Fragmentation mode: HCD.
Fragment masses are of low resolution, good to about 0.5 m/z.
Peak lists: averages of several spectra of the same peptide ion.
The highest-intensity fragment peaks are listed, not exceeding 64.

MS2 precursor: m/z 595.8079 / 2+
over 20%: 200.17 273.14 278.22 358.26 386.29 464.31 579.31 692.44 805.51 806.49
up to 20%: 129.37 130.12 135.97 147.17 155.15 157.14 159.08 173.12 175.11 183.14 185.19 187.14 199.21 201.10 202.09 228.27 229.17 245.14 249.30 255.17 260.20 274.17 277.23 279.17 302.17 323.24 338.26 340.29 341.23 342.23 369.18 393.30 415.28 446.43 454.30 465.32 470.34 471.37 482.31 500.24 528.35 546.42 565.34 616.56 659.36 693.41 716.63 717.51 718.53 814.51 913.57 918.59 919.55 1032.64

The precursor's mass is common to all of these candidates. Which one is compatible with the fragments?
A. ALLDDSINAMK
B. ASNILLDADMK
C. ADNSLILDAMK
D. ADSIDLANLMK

Result: B, ASNILLDADMK. Tally of matched b and y ions: 5 for A, 13 for B, 5 for C and 5 for D.

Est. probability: 0.99
Matched peaks: 147.17 = y1 +K, 278.22 = y2 +M, 393.30 = y3 +D, 464.31 = y4 +A, 579.31 = y5 +D, 692.44 = y6 +L, 805.51 = y7 +L, 918.59 = y8 +I, 1032.64 = y9 +N, 159.08 = b2 +AS, 273.14 = b3 +N, 386.29 = b4 +I, 913.57 = b9, 260.20 = y2-H2O, 255.17 = b3-H2O, 369.18 = b4-NH3, 482.31 = b5-NH3, 245.14 = a3, 358.26 = a4, 471.37 = a5, 465.32 = y4 iso1, 693.41 = y6 iso1, 806.49 = y7 iso1, 919.55 = y8 iso1